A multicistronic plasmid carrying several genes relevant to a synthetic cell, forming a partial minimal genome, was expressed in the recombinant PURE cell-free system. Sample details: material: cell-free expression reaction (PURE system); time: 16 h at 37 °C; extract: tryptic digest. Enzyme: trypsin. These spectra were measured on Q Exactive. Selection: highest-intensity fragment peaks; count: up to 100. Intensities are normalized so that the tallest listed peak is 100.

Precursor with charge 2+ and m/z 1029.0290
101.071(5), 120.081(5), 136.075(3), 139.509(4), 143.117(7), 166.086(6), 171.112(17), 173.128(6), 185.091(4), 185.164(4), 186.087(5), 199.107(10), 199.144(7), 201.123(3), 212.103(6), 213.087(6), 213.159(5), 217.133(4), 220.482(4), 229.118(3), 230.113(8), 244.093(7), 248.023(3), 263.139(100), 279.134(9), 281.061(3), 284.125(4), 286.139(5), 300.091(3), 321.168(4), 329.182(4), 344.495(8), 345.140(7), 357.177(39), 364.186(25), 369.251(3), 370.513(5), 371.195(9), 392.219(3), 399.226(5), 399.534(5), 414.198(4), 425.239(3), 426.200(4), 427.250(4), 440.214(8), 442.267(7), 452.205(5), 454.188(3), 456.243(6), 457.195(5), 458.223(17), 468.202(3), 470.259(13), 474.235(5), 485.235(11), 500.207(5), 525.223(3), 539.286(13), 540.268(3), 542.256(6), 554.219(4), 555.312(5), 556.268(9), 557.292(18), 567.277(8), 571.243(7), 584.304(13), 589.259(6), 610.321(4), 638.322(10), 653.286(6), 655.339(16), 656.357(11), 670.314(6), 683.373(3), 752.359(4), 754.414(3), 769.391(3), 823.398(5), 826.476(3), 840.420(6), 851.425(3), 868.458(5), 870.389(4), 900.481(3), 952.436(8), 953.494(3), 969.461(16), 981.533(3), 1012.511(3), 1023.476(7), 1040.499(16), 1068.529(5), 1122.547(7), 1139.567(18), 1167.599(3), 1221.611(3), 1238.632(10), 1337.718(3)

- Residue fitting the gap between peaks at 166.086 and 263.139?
  They sit 97.053 apart, and that matches proline (P) (residue mass 97.053).

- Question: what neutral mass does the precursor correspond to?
  The value is 2056.043 Da, the product of (m/z − 1.00728) and 2.

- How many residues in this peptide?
  Its length is 20 residues.

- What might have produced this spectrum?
  AVDAINAGQEAVVVLDQTPF
Confidence: almost certain

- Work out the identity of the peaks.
  166.086 [y1+ +F]; 263.139 [y2+ +P]; 364.186 [y3+ +T]; 171.112 [b2+ +AV]; 286.139 [b3+ +D]; 357.177 [b4+ +A]; 470.259 [b5+ +I]; 584.304 [b6+ +N]; 655.339 [b7+ +A]; 840.420 [b9+ +GQ]; 969.461 [b10+ +E]; 1040.499 [b11+ +A]; 1139.567 [b12+ +V]; 1238.632 [b13+ +V]; 474.235 [y4-H2O+]; 589.259 [y5-H2O+]; 900.481 [y8-H2O+]; 567.277 [b6-NH3+]; 823.398 [b9-NH3+]; 952.436 [b10-NH3+]; 1023.476 [b11-NH3+]; 1122.547 [b12-NH3+]; 1221.611 [b13-NH3+]; 143.117 [a2+]; 329.182 [a4+]; 442.267 [a5+]; 1012.511 [a11+]; 185.164 [int VL-CO]; 186.087 [int NA]; 199.107 [int TP]; 199.144 [int VV]; 201.123 [int LD-CO]; 212.103 [int QT-H2O]; 213.159 [int VL]; 229.118 [int LD]; 230.113 [int QT]; 244.093 [int DQ]; 345.140 [int DQT]; 369.251 [int AVVV]; 399.226 [int VDAI]; 414.198 [int DAIN]; 456.243 [int VLDQ]; 458.223 [int LDQT]; 101.071 [Q immonium]; 120.081 [F immonium]

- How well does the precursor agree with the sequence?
  Error -2.1 ppm vs. calculated m/z 1029.0311.

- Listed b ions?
  b2, b3, b4, b5, b6, b7, b9, b10, b11, b12 and b13.

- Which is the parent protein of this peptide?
  Alanine--tRNA ligase (alaS, Q8X3W8, Escherichia coli), residues 479 to 498.

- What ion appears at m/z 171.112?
  The peak at m/z 171.112 is b2+: the first 2 residues (AV), charge 1+.